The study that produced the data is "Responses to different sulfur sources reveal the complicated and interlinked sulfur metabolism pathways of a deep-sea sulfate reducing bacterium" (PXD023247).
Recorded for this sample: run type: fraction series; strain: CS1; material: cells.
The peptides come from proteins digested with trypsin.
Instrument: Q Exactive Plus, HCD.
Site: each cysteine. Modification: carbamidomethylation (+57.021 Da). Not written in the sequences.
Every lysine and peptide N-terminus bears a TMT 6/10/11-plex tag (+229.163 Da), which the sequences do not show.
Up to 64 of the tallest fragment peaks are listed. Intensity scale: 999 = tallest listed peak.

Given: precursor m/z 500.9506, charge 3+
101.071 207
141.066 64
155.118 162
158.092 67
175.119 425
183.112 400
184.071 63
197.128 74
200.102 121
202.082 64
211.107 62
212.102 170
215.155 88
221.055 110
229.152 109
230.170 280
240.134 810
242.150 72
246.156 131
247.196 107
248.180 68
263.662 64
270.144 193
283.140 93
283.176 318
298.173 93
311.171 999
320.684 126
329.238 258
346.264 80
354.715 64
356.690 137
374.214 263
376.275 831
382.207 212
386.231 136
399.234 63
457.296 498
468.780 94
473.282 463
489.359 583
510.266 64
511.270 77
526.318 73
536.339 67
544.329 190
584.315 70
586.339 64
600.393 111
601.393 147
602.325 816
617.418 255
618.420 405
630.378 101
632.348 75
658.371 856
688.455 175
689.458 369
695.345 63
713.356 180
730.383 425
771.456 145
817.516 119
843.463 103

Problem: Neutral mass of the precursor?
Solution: 1499.830 Da, found by subtracting 1.00728 from the m/z and multiplying the difference by 3.

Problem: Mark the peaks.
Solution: 175.119 (y1 +R) | 246.156 (y2 +A) | 374.214 (y3 +Q) | 473.282 (y4 +V) | 602.325 (y5 +E) | 730.383 (y6 +Q) | 843.463 (y7 +L) | 329.238 (b1 +V) | 457.296 (b2 +Q) | 544.329 (b3 +S) | 658.371 (b4 +N) | 771.456 (b5 +L) | 158.092 (y1-NH3) | 584.315 (y5-H2O) | 713.356 (y6-NH3) | 356.690 (y6-H2O²⁺) | 526.318 (b3-H2O) | 630.378 (a4) | 101.071 (imm(Q)) | 230.170 (tag ion)

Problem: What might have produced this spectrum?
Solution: VQSNLQEVQAR
Estimated probability: 99%

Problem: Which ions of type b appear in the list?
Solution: b1, b2, b3, b4 and b5.